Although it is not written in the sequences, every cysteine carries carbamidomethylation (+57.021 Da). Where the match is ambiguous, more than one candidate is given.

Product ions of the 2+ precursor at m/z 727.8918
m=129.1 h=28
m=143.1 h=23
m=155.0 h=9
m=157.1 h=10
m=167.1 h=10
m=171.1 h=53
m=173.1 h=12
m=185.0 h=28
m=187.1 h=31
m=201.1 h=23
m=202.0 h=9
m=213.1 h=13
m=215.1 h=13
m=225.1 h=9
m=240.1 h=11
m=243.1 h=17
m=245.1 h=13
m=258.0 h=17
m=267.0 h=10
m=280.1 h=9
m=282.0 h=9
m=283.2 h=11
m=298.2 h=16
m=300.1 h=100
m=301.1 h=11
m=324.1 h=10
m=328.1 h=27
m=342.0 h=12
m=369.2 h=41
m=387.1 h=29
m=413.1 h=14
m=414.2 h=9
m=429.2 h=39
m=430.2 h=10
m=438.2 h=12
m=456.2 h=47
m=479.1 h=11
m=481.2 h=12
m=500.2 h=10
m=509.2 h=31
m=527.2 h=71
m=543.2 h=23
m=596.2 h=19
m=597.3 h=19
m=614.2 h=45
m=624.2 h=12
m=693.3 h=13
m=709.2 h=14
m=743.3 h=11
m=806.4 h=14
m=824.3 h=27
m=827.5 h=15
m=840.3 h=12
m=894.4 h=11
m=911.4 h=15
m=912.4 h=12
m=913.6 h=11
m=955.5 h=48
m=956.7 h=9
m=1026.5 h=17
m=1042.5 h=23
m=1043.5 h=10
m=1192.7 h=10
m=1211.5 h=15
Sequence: IGELSPDDKAPSIL, very strong
PTMs: none
Elemental formula: C64H107N15O23
Bonds covered: 9 of 13
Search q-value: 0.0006
Cleavage: one end was not made by the enzyme
Order taken from the database: I1-G2, K9-A10, P11-S12
Labelled peaks: a(2) (143.1) | b(2) (171.1) | y(2) (245.1) | b(3)-H2O (282.0) | b(3) (300.1) | b(4) (413.1) | y(4) (429.2) | y(4) isotope (430.2) | b(5) or y(5) (500.2) | b(6) (597.3) | y(7) (743.3) | b(8) (827.5) | y(9) (955.5) | y(9) isotope (956.7) | b(10) (1026.5) | y(10) (1042.5) | y(10) isotope (1043.5)

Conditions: The digest was prepared with trypsin. MS2 fragmentation method: HCD. Fragments were measured at unit resolution, so match them within 0.5 m/z.